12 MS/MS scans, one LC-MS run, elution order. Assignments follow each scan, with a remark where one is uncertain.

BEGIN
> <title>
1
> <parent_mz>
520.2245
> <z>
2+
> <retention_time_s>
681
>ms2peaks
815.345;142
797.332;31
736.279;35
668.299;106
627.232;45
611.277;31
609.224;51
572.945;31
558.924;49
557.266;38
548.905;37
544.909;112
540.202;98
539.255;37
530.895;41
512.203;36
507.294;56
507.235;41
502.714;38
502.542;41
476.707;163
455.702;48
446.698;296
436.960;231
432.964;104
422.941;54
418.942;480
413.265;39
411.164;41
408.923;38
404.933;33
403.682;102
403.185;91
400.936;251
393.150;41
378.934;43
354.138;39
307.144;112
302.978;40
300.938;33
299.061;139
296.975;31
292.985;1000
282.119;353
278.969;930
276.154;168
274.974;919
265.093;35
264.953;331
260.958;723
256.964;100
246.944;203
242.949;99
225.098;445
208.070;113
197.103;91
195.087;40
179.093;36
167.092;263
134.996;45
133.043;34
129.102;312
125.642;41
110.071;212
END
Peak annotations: Imm-H = 110.071; a2 = 197.103; b2 = 225.098; y2 = 276.154; b3-H2O = 393.150; b3 = 411.164; b7++ = 446.698; y7++ = 476.707; b4 = 540.202; b5-H2O = 609.224; y5-H2O = 611.277; b5 = 627.232; y6-H2O = 797.332; y6 = 815.345
Likeliest peptide: SHE[Carbamidomethyl]ESHKE, likely, 70%
Precursor neutral mass: 1038.434 Da

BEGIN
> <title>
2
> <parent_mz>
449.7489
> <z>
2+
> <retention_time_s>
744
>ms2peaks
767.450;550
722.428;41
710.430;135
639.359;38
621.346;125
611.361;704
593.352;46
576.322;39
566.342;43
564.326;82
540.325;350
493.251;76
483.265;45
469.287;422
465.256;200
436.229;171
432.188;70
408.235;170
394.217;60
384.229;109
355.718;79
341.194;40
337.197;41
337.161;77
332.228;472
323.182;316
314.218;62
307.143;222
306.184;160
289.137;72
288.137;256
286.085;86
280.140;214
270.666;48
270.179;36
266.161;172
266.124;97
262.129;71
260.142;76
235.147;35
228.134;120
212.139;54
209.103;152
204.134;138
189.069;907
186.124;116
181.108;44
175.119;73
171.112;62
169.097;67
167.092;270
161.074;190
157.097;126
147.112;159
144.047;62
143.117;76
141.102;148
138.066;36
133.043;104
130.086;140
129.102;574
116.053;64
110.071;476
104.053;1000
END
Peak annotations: Imm-M = 104.053; Imm-H = 110.071; y1-H2O = 129.102; y1-NH3 = 130.086; VA-CO internal = 143.117; y1 = 147.112; GV internal = 157.097; a2 = 161.074; VA internal = 171.112; AH-CO internal = 181.108; b2 = 189.069; AH internal = 209.103; GVA internal = 228.134; a3 = 260.142; y4++ = 270.666; AAH internal = 280.140; b3 = 288.137; y5++ = 306.184; y2-H2O = 314.218; HK[Carbamidomethyl] internal = 323.182; y2 = 332.228; y6++ = 355.718; y7++ = 384.229; AHK[Carbamidomethyl] internal = 394.217; AAHK[Carbamidomethyl] internal = 465.256; y3 = 469.287; y4 = 540.325; y5 = 611.361; y6 = 710.430; y7 = 767.450
Likeliest peptide: MGVAAHK[Carbamidomethyl]K, likely, 75%
Precursor neutral mass: 897.483 Da

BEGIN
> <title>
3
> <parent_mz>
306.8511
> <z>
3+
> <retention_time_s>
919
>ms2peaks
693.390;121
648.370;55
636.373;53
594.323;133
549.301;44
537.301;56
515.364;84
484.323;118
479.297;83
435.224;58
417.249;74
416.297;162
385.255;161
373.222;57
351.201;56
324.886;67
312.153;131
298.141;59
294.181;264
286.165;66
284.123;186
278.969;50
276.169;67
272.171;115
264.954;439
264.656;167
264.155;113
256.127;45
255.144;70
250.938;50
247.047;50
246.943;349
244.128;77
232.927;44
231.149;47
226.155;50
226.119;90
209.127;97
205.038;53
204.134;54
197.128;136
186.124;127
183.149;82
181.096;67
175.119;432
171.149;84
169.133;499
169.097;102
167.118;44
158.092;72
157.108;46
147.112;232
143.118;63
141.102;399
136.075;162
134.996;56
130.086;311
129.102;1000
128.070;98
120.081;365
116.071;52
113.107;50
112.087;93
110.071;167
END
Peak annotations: Imm-F = 120.081; y1-H2O = 129.102; y1-NH3 = 130.086; y1 = 147.112; b2-NH3 = 209.127; b2 = 226.155; y6+++ = 264.155; y2-H2O = 276.169; y2 = 294.181; y3 = 479.297; y4 = 594.323; y5 = 693.390
Likeliest peptide: KPVDK[Carbamidomethyl]FK, likely, 70%
Precursor neutral mass: 917.531 Da

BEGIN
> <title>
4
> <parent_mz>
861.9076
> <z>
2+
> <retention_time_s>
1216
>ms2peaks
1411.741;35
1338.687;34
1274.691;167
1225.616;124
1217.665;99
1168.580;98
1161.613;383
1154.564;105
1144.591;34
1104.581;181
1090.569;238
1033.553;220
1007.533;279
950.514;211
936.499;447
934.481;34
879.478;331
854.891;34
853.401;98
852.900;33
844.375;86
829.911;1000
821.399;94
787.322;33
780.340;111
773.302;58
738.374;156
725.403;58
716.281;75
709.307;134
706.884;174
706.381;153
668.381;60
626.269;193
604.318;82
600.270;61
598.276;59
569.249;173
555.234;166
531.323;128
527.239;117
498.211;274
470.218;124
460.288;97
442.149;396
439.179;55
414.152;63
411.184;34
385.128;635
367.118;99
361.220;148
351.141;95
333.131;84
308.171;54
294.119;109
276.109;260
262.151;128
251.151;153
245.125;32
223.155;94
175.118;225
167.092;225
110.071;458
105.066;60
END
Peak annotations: Imm-H = 110.071; y1 = 175.118; y2-NH3 = 245.125; y2 = 262.151; y3 = 361.220; b3-H2O = 367.118; b3 = 385.128; y4 = 460.288; a4 = 470.218; b4 = 498.211; y5 = 531.323; b5 = 569.249; y13-CH4SO++ = 706.381; y13-CH4SO++ M+1 = 706.884; b6 = 716.281; y6 = 725.403; y13++ = 738.374; b7 = 787.322; precursor-CH4SO++ = 829.911; precursor-H2O++ = 852.900; precursor-NH3++ = 853.401; y8 = 936.499; y9 = 1007.533; y10-CH4SO = 1090.569; y10 = 1154.564; y11-CH4SO = 1161.613; y11 = 1225.616; y12-CH4SO = 1274.691; y12 = 1338.687
Likeliest peptide: SC[Carbamidomethyl]HLAM[Oxidation]APNH[Carbamidomethyl]AVVSR, likely, 70%
Precursor neutral mass: 1721.801 Da

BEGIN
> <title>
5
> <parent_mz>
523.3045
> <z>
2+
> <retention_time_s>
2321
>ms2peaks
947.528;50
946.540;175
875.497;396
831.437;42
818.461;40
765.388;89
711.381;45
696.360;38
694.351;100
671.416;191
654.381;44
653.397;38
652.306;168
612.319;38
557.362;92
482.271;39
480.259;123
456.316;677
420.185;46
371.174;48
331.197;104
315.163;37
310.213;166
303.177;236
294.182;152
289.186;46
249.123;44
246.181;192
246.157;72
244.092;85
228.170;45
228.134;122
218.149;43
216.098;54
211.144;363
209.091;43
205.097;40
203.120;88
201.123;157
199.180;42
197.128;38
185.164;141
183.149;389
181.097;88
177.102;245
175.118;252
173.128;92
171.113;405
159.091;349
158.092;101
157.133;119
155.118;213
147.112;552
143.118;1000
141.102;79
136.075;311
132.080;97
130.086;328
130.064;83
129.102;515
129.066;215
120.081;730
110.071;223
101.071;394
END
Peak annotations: AG-CO internal = 101.071; Imm-F = 120.081; AG internal = 129.066; y1-H2O = 129.102; y1-NH3 = 130.086; a2 = 143.118; y1 = 147.112; b2 = 171.113; GF-CO internal = 177.102; PL-CO internal = 183.149; GF internal = 205.097; PL internal = 211.144; NT internal = 216.098; b3 = 228.134; y2-H2O = 228.170; y2 = 246.181; PLV internal = 310.213; GFNT internal = 420.185; y4 = 456.316; y5 = 557.362; y6-H2O = 653.397; y6-NH3 = 654.381; y8 = 875.497; y9 = 946.540
Likeliest peptide: VAGFNTPLVK, confident, 99%
Mods: none; Chemical formula: C49H80N12O13; Error: -2.2 ppm; Protein match: BPI fold-containing family B member 1 (BPIFB1, Q8TDL5); Precursor neutral mass: 1044.594 Da; Termini: one end was not made by the enzyme

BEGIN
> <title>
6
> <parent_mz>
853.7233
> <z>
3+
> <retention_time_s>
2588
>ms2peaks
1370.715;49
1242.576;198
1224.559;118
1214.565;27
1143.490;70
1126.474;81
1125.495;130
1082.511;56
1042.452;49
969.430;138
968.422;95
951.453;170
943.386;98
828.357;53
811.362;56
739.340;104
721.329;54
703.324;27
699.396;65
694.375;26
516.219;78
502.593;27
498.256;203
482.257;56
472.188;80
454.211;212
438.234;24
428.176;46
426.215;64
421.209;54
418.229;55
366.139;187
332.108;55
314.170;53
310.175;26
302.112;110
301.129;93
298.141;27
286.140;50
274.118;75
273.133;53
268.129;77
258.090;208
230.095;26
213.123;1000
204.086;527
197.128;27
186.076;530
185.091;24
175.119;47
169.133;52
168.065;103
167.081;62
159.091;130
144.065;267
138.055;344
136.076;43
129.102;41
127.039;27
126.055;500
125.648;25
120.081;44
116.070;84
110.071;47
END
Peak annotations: Imm-F = 120.081; Imm-W = 159.091; y1 = 175.119; y10-H2O = 1125.495; y10-NH3 = 1126.474; y10 = 1143.490
Likeliest peptide: GLGGAMVWALDLDDFAGFSC[Carbamidomethyl]NQGR isolated at M+2, possible, 40%
Precursor neutral mass: 2558.148 Da (M+2 peak)

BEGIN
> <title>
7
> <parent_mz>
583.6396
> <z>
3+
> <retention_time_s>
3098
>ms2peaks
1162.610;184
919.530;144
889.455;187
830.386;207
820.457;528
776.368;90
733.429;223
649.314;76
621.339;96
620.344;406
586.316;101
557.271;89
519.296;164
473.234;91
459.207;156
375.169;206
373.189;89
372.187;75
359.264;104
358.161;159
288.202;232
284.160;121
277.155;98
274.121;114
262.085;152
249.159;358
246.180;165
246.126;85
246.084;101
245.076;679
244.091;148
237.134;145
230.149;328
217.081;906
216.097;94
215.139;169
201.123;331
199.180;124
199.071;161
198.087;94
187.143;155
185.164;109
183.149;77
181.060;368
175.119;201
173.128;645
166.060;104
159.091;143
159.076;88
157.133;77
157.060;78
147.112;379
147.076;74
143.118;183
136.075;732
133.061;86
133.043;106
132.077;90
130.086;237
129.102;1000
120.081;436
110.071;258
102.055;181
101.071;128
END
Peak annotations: Imm-Q = 101.071; Imm-E = 102.055; y1-H2O = 129.102; y1-NH3 = 130.086; Imm-C(cam) = 133.043; y1 = 147.112; a2 = 217.081; b2 = 245.076; y2 = 246.180; b3 = 358.161; y3 = 359.264; KN[Deamidated]Q internal = 372.187; C[Carbamidomethyl]LV internal = 373.189; LTC[Carbamidomethyl] internal = 375.169; b4 = 459.207; TKN[Deamidated]Q internal = 473.234; y4 = 519.296; y5 = 620.344; y6 = 733.429; y7 = 820.457; b7 = 830.386; y8 = 919.530; y10 = 1162.610
Likeliest peptide: DELTKN[Deamidated]QVSLTC[Carbamidomethyl]LVK, probable, 85%; or DELTKNQ[Deamidated]VSLTC[Carbamidomethyl]LVK, unlikely, 10%
Mods: deamidation on N6 and carbamidomethylation on C12; Chemical formula: C74H129N19O27S; Error: -3.2 ppm; Precursor neutral mass: 1747.897 Da

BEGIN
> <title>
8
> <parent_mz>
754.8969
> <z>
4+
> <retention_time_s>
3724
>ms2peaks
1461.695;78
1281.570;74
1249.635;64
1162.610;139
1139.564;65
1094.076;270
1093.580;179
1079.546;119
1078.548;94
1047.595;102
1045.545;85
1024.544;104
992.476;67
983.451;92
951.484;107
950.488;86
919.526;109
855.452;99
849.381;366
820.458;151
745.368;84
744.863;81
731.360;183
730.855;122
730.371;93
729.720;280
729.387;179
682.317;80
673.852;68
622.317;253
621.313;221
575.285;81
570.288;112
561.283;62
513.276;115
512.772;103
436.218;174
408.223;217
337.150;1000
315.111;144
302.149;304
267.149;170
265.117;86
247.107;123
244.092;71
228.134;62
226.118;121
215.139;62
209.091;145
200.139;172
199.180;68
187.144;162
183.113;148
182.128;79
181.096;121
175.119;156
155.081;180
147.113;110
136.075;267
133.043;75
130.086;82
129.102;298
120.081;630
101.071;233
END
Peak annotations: Imm-Q = 101.071; y1-H2O = 129.102; y1-NH3 = 130.086; Imm-C(cam) = 133.043; Imm-Y = 136.075; y1 = 147.113; b2-H2O = 209.091; b3-H2O = 337.150; b4-H2O = 436.218; PPSRDE internal = 682.317; y19+++ = 729.387; y19+++ M+1 = 729.720; y7 = 820.458; y8 = 919.526; y9 = 1047.595; y19++ = 1093.580; y19++ M+1 = 1094.076; y10 = 1162.610; b22++ = 1249.635
Likeliest peptide: EPQVYTLPPSRDELTKN[Deamidated]QVSLTC[Carbamidomethyl]LVK, probable, 85%
Mods: deamidation on N17 and carbamidomethylation on C23; Chemical formula: C132H218N34O44S; Error: -0.1 ppm; Precursor neutral mass: 3015.558 Da

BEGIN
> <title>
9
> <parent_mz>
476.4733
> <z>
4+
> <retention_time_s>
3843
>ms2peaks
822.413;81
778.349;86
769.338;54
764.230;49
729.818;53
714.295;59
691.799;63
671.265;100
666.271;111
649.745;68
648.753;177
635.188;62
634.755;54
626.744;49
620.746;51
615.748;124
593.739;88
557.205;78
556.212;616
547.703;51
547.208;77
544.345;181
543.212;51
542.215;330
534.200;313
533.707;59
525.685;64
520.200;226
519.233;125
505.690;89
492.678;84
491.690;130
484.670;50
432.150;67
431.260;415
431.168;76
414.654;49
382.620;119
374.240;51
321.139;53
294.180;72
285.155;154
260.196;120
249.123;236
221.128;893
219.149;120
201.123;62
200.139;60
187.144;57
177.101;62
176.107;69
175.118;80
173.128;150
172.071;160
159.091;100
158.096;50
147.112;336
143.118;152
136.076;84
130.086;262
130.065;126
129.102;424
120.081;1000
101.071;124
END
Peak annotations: Imm-Q = 101.071; Imm-F = 120.081; y1-H2O = 129.102; y1-NH3 = 130.086; y1 = 147.112; a2 = 221.128; b2 = 249.123; y2 = 260.196; LGN internal = 285.155; y3 = 374.240; y4 = 431.260; y5 = 544.345; y13++ = 729.818; y14-H2O++ = 769.338; y14++ = 778.349
Likeliest peptide: TFVPGC[Carbamidomethyl]QPGEFTLGNIK and a calcium ion in place of two protons (+37.947 Da), position not fixed by the fragments, probable, 90%
Protein match: Neutrophil gelatinase-associated lipocalin (LCN2, P80188); Precursor neutral mass: 1901.864 Da

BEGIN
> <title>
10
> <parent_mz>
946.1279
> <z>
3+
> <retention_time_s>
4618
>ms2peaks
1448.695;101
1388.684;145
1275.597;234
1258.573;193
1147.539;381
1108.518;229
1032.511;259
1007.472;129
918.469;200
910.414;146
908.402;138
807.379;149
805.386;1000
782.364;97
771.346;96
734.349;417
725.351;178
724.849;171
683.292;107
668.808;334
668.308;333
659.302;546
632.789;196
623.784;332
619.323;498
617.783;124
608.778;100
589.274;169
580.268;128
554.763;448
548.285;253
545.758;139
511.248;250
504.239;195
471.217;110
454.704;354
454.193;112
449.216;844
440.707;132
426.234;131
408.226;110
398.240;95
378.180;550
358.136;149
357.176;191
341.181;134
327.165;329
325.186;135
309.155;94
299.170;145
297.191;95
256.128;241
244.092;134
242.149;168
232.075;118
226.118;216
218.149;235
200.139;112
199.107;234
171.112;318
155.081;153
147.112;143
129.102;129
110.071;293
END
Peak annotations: y1-H2O = 129.102; y1 = 147.112; b4-H2O = 357.176; y18-NH3++ = 1007.472
Likeliest peptide: SLSSSSIGSN[Deamidated]STYLTSKSKSSSTTYFK, possible, 50%; or SLSSSSIGSNSTYLTSKSKSSSTTYFK isolated at M+1, unlikely, 5%
Precursor neutral mass: 2835.362 Da

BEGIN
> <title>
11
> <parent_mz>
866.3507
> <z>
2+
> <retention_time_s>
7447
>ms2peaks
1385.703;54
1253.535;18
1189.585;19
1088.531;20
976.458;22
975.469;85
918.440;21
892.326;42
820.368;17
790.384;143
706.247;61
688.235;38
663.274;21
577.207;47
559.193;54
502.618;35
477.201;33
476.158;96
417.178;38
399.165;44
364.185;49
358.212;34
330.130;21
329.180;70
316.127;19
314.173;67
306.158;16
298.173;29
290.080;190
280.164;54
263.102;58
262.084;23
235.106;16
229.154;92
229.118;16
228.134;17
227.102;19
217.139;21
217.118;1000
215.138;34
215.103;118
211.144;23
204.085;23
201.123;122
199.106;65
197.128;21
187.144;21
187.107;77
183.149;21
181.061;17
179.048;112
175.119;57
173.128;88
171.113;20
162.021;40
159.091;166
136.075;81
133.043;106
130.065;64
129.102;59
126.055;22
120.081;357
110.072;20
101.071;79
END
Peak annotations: Imm-F = 120.081; a1 = 133.043; Imm-W = 159.091; DV-CO internal = 187.107; y2-H2O = 199.106; DV internal = 215.103; y2 = 217.118; FD-CO internal = 235.106; a2 = 262.084; FD internal = 263.102; b2 = 290.080; EW internal = 316.127; DVD internal = 330.130; y3 = 364.185; EWT-H2O internal = 399.165; EWT internal = 417.178; b3 = 476.158; b4-H2O = 559.193; b4 = 577.207; b5-H2O = 688.235; b5 = 706.247; b6 = 892.326
Likeliest peptide: C[Carbamidomethyl]EWTEWFDVDFPT, confident, 99%
Mods: carbamidomethylation on C1; Chemical formula: C81H102N16O25S; Error: -3.1 ppm; Protein match: Mucin-5B (MUC5B, Q9HC84); Precursor neutral mass: 1730.687 Da; Termini: one end was not made by the enzyme

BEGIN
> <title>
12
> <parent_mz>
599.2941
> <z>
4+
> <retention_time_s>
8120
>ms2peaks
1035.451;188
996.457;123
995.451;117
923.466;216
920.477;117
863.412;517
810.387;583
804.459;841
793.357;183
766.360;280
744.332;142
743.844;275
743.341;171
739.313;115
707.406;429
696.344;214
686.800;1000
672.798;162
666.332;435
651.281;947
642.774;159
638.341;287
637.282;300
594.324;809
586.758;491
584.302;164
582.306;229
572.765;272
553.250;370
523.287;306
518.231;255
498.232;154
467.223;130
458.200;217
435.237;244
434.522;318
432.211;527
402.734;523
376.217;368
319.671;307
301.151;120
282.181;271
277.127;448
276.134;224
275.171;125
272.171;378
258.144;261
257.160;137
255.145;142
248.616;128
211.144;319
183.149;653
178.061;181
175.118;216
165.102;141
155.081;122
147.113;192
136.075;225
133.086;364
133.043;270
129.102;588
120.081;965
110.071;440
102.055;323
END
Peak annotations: -
Likeliest peptide: unidentified
Precursor neutral mass: 2393.147 Da

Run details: Organisms in this study: Mycobacterium tuberculosis and Homo sapiens. Experimental condition: extract: FASP tryptic digest. The proteins underwent trypsin digestion. How were the spectra acquired? On Q Exactive, using HCD.